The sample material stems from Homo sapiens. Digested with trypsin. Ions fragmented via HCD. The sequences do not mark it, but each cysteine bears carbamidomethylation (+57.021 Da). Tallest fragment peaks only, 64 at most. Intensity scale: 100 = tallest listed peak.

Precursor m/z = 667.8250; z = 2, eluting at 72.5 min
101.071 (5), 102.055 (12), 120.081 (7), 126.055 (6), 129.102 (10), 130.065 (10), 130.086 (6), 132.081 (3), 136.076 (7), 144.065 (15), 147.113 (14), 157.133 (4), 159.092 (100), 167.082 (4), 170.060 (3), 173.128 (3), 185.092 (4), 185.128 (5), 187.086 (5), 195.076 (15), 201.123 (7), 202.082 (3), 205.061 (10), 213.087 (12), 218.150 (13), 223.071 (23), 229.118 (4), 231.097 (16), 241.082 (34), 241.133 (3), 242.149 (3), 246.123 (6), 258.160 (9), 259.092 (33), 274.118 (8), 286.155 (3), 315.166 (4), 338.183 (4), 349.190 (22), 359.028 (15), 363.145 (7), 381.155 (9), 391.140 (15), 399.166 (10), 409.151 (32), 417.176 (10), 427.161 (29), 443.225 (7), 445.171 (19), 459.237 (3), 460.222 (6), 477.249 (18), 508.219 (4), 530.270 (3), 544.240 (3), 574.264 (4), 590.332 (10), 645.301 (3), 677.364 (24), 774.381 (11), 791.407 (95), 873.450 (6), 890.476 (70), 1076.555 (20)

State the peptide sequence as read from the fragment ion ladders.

The neutral mass calculated from the precursor m/z 667.8250 and charge 2+ is 1333.635 Da.

y series read C-terminus first; origin at water plus a proton (19.018):
y1 147.113: +128.095 = K
y2 218.150: +71.037 = A
y3 349.190: +131.040 = M
y4 477.249: +128.059 = Q
y5 590.332: +113.083 = L/I
y6 677.364: +87.032 = S
y7 791.407: +114.043 = N
y8 890.476: +99.069 = V
y9 1076.555: +186.079 = W
Gap between the last y ion and the whole peptide (MH+): 258.09 = tentatively E + E

b ladder as read from the N-terminus, with a proton (1.007) as the base:
b2 259.092: +258.085 = tentatively E + E
b3 445.171: +186.079 = W
b4 544.240: +99.069 = V

The steps fix <gap 258.085>WVNSLQMAK, where a mass stands for residues that they leave open. L stands for leucine or isoleucine, which have the same mass.

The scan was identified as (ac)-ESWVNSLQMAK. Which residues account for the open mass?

The gap of 258.085 is (ac)-ES, calculated 258.085.
Whole peptide: calculated 1333.634 Da, measured 1333.635.

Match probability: 0.99
Matched peaks: y1 = 147.113, y2 = 218.150, y3 = 349.190, y4 = 477.249, y5 = 590.332, y6 = 677.364, y7 = 791.407, y8 = 890.476, y9 = 1076.555, b2 = 259.092, b3 = 445.171, b4 = 544.240, y1-H2O = 129.102, y1-NH3 = 130.086, y2-NH3 = 201.123, y4-H2O = 459.237, y4-NH3 = 460.222, y7-NH3 = 774.381, y8-NH3 = 873.450, y9-NH3++ = 530.270, b2-H2O = 241.082, b3-H2O = 427.161, a1 = 144.065, a2 = 231.097, a3 = 417.176, internal NS = 202.082, internal LQ = 242.149, internal SW-CO = 246.123, internal WV-CO = 258.160, internal SW = 274.118, internal WV = 286.155, internal NSL = 315.166, internal NSLQ = 443.225, imm. Q = 101.071, imm. E = 102.055, imm. W = 159.092